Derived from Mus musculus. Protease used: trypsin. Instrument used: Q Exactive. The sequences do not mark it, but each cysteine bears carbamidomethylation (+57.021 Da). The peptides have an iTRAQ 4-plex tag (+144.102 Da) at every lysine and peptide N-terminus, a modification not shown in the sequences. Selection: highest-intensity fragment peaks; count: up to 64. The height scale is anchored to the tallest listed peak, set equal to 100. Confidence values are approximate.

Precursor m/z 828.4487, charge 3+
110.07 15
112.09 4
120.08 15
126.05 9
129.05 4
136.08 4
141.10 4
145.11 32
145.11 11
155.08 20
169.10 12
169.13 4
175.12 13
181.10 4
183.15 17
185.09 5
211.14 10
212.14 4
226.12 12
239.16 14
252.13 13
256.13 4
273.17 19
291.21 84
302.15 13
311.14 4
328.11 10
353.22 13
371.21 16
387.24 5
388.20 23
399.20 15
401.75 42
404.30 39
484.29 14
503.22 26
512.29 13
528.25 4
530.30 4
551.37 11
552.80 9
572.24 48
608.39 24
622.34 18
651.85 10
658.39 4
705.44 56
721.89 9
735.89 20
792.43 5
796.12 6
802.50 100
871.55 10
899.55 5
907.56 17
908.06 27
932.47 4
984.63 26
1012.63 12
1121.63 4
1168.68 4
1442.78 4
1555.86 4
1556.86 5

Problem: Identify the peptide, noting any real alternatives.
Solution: {"QDDS[Phospho]PPRPIIGPALPPGFIK": "very strong"}

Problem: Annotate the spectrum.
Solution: 802.50 [y6] | 291.21 [y1] | 705.44 [y5] | 572.24 [b4-H3PO4] | 401.75 [y6++] | 404.30 [y2] | 145.11 [cleaved tag] | 908.06 [y16++ 13C] | 503.22 [b3] | 608.39 [y4] | 388.20 [b2] | 155.08 [internal GP] | 735.89 [b13-H3PO4++] | 273.17 [b1] | 907.56 [y16++] | 183.15 [internal PI-CO] | 120.08 [immonium F] | 399.20 [internal PPGF] | 302.15 [internal PGF] | 353.22 [y5++] | 512.29 [internal PPGFI] | 252.13 [internal PPG] | 226.12 [internal GPA] | 169.10 [internal PA] | 551.37 [y3] | 651.85 [b11-H3PO4++] | 211.14 [internal PI] | 792.43 [b14-H3PO4++] | 112.09 [immonium R-NH3] | 141.10 [internal PA-CO]

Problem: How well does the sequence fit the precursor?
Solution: Error +0.6 ppm vs. calculated m/z 828.4482.

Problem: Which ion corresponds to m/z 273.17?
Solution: For m/z 273.17, the assignment is b1: the first residue (Q), charge 1+.

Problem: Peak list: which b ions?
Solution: b1, b2 and b3.